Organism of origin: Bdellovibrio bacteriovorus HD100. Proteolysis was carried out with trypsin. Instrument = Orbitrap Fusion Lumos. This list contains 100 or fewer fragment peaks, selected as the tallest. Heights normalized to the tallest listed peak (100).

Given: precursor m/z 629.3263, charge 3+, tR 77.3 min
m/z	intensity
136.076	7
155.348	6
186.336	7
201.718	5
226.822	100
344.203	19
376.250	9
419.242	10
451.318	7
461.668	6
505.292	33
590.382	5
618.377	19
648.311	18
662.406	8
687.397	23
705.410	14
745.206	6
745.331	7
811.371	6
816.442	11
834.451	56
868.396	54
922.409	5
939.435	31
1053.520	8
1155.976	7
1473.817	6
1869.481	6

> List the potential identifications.
(tmtpro)-AELSELAGYNDMIR
Posterior probability: 99%
Could also be: none in contention

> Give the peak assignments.
mz,ion
136.076,immonium Y
376.250,b1
419.242,y3
505.292,b2
590.382,a3
618.377,b3
648.311,y5
687.397,b4-H2O
705.410,b4
811.371,y6
816.442,b5-H2O
834.451,b5
868.396,y7
922.409,y8-NH3
939.435,y8

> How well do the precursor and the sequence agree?
Error in ppm: -0.3 (calculated m/z 629.3265).

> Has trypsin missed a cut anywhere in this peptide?
Zero missed sites.

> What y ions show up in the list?
y3, y5, y6, y7 and y8.